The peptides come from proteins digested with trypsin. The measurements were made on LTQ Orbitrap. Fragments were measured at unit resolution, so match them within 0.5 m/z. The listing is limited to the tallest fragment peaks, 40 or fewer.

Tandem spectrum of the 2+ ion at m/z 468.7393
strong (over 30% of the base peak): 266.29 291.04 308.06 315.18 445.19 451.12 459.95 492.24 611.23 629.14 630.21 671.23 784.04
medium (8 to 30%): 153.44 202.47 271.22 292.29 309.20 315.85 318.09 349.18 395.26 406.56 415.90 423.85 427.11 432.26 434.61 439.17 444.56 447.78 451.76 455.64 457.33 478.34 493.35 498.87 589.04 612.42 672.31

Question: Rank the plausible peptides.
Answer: FC(cam)HPELK(+6) (prob. 99%)

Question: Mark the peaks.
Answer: 671.23 is b(5) | 492.24 is y(4) | 629.14 is y(5) | 459.95 is p-H2O++ | 266.29 is y(2) | 308.06 is b(2) | 315.18 is y(5)++ | 445.19 is b(3) | 672.31 is b(5) isotope | 395.26 is y(3) | 493.35 is y(4) isotope | 427.11 is b(3)-H2O

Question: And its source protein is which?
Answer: Collagen alpha-1(III) chain (Col3a1, P08121), residues 1265 to 1271.

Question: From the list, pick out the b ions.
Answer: b2, b3 and b5.

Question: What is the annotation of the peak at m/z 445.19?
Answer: It is b(3) at m/z 445.19: the first 3 residues (FCH), charge 1+.